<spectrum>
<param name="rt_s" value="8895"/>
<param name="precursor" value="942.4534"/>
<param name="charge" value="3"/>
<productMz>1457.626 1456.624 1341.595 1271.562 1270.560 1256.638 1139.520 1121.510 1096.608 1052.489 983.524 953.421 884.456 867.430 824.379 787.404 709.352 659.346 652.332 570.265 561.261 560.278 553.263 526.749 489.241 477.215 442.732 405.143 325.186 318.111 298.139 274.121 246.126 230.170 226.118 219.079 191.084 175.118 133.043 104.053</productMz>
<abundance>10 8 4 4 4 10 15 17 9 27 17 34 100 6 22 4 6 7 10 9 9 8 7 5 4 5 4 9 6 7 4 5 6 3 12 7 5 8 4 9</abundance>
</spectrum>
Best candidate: (tmt)-YC(cam)VGDEVSMADLC(cam)LVPQVANAER
Estimated confidence: 99%
Molecular formula: C116[13C]4H194N31[15N]O40S3; Theoretical neutral mass: 2824.3397 Da; Precursor error: -0.5 ppm; Species: Felis catus
Fragment ions: imm(M) = 104.053 | imm(C(cam)) = 133.043 | y1 = 175.118 | int SM-CO = 191.084 | int SM = 219.079 | int PQ = 226.118 | intact tag = 230.170 | int LC(cam)-CO = 246.126 | int LC(cam) = 274.121 | int MAD = 318.111 | int VPQ = 325.186 | int SMAD = 405.143 | y8++ = 442.732 | y4 = 489.241 | b2 = 553.263 | y5 = 560.278 | b3 = 652.332 | y6 = 659.346 | b4 = 709.352 | y7 = 787.404 | b5 = 824.379 | y8-NH3 = 867.430 | y8 = 884.456 | b6 = 953.421 | y9 = 983.524 | b7 = 1052.489 | y10 = 1096.608 | b8-H2O = 1121.510 | b8 = 1139.520 | y11 = 1256.638 | b9 = 1270.560 | b9 iso1 = 1271.562 | b10 = 1341.595 | b11 = 1456.624 | b11 iso1 = 1457.626

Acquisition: Sample origin: Felis catus. Experimental condition: material: kidney cortex. Digestion: trypsin. Source instrument: Orbitrap Fusion Lumos.